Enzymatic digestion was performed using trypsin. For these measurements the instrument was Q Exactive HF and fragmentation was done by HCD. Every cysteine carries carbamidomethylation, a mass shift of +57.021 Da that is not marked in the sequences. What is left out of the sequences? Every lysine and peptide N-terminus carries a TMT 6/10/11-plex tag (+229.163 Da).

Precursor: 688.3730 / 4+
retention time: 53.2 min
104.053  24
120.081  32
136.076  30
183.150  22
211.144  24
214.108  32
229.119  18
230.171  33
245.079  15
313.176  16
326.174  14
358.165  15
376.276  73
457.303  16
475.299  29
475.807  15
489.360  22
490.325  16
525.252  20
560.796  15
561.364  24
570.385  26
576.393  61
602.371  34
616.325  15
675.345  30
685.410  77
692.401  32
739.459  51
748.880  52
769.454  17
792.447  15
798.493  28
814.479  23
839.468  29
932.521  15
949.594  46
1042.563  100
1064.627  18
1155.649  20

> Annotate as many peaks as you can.
- Imm-M, 104.053
- Imm-F, 120.081
- internal LD, 229.119
- intact tag, 230.171
- internal ED, 245.079
- y6(3+), 326.174
- internal DLE, 358.165
- y1, 376.276
- b2, 457.303
- y2, 490.325
- y8(2+), 560.796
- y3, 561.364
- b3, 570.385
- y10(2+), 675.345
- b4, 685.410
- y4, 692.401
- y11(2+), 748.880
- b5, 798.493
- y5, 839.468
- b7, 1042.563
- b8, 1155.649

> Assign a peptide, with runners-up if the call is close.
QVLDLEDLVFTQGSHFMANK, probability 99%

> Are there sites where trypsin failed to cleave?
There are none.

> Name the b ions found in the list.
b2, b3, b4, b5, b7 and b8.